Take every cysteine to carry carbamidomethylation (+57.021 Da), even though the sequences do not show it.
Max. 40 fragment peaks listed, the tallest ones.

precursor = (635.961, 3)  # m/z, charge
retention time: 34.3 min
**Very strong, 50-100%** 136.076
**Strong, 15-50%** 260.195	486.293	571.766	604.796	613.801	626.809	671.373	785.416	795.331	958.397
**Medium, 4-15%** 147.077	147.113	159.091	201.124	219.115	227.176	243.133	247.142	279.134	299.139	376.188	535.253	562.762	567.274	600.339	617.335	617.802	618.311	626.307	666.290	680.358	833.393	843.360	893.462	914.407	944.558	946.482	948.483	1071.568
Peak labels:
147.113 y1
260.195 y2
486.293 y4
600.339 y5
671.373 y6
785.416 y7
948.483 y8
535.253 b5
666.290 b6
795.331 b7
958.397 b8
243.133 int. EL
136.076 immonium Y
Proposed peptide: KGYDAMEYYNANPELK (firm)
Modified residues: none; Monoisotopic mass: 1904.8615 Da; Matched intensity: 51%; Bonds covered: 10 of 15; From protein: Alpha-1,4 glucan phosphorylase (PSYICH_LOCUS817, A0A9P0CIF6); Taxon: Psylliodes chrysocephalus; Precursor neutral mass: 1904.861 Da; Residues the ladder does not order: K1-A5, P13-E14
Probable co-eluting peptide: GHVCIIVNVASQCGYTK (3+), giving b5 567.274, b6 680.358, b8 893.462, y8 914.407

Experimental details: Organism: Psylliodes chrysocephalus. Proteins were digested with trypsin. How were the spectra acquired? On Q Exactive, using HCD.